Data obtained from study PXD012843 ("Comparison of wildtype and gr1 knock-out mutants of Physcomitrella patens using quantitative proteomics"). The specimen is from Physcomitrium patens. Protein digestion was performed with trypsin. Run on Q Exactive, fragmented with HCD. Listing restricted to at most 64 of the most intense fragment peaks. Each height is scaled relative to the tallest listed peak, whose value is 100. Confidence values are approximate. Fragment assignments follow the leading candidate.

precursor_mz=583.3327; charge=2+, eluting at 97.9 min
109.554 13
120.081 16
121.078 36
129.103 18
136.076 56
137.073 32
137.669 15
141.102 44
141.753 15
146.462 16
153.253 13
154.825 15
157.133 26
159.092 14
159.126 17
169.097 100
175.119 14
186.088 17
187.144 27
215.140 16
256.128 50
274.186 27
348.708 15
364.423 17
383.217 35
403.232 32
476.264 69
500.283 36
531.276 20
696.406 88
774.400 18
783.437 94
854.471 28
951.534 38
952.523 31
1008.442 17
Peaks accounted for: internal PA-CO 141.10; internal PA 169.10; y(1) 175.12; a(2) 187.14; b(2) 215.14; internal PAS 256.13; y(2) 274.19; y(6)++ 348.71; y(7)-H2O++ 383.22; y(3) 403.23; y(9)++ 476.26; y(4) 500.28; y(6) 696.41; y(7) 783.44; y(8) 854.47; y(9) 951.53
Top hit: LTPASPVPEVR (secure)
Backbone bonds with an ion: 8 of 10
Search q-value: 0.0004
Species: Physcomitrium patens
Observed mass: 1164.651 Da